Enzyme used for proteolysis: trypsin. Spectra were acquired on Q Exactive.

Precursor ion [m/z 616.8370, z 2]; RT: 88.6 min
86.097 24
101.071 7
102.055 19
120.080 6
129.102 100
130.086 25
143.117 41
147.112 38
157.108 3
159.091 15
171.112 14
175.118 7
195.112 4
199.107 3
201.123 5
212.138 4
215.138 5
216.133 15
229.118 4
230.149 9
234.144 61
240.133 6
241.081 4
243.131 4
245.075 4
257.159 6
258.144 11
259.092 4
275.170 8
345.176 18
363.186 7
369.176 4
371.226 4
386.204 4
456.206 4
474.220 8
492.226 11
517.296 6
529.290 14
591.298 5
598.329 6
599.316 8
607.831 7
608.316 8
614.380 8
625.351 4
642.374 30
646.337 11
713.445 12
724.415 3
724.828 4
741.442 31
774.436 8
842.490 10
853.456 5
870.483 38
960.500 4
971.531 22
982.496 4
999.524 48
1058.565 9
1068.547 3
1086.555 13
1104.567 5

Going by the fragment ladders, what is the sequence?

With a charge of 2+, the precursor at m/z 616.8370 amounts to 1231.659 Da as a neutral molecule.

y series from the C-terminal end, starting value H2O + H+ (19.018):
y1 147.112: +128.094 = K
y2 234.144: +87.032 = S
y3 363.186: +129.042 = E
y4 492.226: +129.040 = E
y5 591.298: +99.072 = V
The last y ion falls 641.37 short of MH+, which corresponds to an unassigned stretch

b ladder (N-terminus first), start = proton (1.007):
b? 529.290: +528.283 = an unassigned stretch
b? 642.374: +113.084 = L/I
b? 741.442: +99.068 = V
b? 870.483: +129.041 = E
b? 999.524: +129.041 = E
b? 1086.555: +87.031 = S
MH+ minus water minus the last b ion: 128.10 = K

Sequence with mass gaps: <gap 528.283>LVEESK. L is written for L/I.

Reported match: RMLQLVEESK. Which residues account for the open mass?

528.283 Da is RMLQ, whose residues add up to 528.284.
Calculated mass 1231.659 Da; observed 1231.659 Da.

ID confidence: confident, 99%
Peak annotations: L/I immonium 86.097, Q immonium 101.071, E immonium 102.055, y1-H2O 129.102, y1-NH3 130.086, y1 147.112, int VE-CO 201.123, y2-H2O 216.133, int VE 229.118, y2 234.144, int EE-H2O 241.081, int EE 259.092, y3-H2O 345.176, y3 363.186, b6++ 371.226, y4-H2O 474.220, y4 492.226, b4 529.290, y5 591.298, parent-H2O++ 607.831, parent-NH3++ 608.316, a5 614.380, b5-NH3 625.351, b5 642.374, a6 713.445, b6-NH3 724.415, b6 741.442, a7 842.490, b7-NH3 853.456, b7 870.483, a8 971.531, b8-NH3 982.496, b8 999.524, a9 1058.565, b9-H2O 1068.547, b9 1086.555